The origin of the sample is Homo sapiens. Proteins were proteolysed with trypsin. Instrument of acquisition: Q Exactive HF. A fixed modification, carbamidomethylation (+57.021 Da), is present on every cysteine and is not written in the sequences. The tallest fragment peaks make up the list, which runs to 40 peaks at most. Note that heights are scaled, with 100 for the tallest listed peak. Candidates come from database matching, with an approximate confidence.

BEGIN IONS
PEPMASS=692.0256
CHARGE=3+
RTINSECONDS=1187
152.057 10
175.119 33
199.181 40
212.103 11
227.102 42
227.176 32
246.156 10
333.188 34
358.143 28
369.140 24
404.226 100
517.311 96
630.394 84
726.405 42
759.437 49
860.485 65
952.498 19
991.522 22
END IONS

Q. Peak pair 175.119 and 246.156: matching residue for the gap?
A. Spacing 71.037 -> alanine (A), residue mass 71.037.

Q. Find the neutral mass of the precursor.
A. 2073.055 Da. Working: subtract the proton mass 1.00728 from the m/z, then multiply by 3.

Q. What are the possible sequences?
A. LLEEQLPEMMTELLASAR (high, 99%)

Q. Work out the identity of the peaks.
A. 175.12: y1; 246.16: y2; 333.19: y3; 404.23: y4; 517.31: y5; 630.39: y6; 759.44: y7; 860.49: y8; 991.52: y9; 227.18: b2; 726.41: b6; 952.50: b8; 199.18: a2; 227.10: int(PE); 358.14: int(PEM)

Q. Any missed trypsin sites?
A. None were missed.

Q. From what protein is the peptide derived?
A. CBP80/20-dependent translation initiation factor (CTIF, O43310), residues 534 to 551.

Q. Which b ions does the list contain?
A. b2, b6 and b8.

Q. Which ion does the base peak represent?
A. The ion y4 accounts for m/z 404.226: the last 4 residues (ASAR), charge 1+.